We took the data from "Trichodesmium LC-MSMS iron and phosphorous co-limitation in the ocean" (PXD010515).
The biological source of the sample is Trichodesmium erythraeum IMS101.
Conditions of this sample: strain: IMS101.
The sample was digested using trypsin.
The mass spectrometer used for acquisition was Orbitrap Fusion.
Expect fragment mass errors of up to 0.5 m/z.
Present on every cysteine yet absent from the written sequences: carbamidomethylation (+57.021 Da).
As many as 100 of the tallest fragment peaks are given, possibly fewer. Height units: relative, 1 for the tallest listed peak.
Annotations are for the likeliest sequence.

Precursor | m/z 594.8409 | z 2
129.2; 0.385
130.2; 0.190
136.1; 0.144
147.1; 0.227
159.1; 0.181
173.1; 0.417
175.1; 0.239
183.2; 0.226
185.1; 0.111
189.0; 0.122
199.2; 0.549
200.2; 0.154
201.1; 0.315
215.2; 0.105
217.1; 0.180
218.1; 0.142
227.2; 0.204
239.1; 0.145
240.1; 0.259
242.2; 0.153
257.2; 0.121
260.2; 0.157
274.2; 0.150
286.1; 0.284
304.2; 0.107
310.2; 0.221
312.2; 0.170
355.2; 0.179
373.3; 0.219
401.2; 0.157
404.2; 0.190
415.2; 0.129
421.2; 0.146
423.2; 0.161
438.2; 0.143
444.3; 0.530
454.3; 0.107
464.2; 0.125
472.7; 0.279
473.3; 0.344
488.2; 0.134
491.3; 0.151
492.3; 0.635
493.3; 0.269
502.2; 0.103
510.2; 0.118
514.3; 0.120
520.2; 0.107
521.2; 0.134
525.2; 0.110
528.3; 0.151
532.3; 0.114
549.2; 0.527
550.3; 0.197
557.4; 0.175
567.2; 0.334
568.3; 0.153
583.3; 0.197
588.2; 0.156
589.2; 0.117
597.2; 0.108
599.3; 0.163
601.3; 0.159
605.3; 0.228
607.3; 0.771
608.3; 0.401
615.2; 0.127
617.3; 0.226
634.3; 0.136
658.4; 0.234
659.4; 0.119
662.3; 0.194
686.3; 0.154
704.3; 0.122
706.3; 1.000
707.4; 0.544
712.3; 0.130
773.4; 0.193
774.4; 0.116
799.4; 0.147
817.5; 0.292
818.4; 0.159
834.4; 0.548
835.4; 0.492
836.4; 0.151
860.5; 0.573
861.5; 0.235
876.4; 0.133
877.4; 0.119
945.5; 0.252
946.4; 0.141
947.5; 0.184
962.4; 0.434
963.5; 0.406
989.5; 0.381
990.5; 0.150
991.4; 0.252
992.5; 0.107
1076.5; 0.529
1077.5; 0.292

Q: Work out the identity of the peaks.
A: 175.1 y1 | 274.2 y2 | 421.2 y3 | 492.3 y4 | 607.3 y5 | 304.2 y5(2+) | 706.3 y6 | 834.4 y7 | 962.4 y8 | 227.2 b2 | 355.2 b3 | 257.2 y2-17 | 404.2 y3-17 | 945.5 y8-17 | 199.2 a2 | 493.3 y4 isotope | 608.3 y5 isotope | 707.4 y6 isotope | 946.4 y8-17 isotope

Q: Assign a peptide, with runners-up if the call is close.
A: LLQQVDAFVR [very high, 99%]

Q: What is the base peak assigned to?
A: Ion y6 is the peak at m/z 706.3: the last 6 residues (VDAFVR), charge 1+.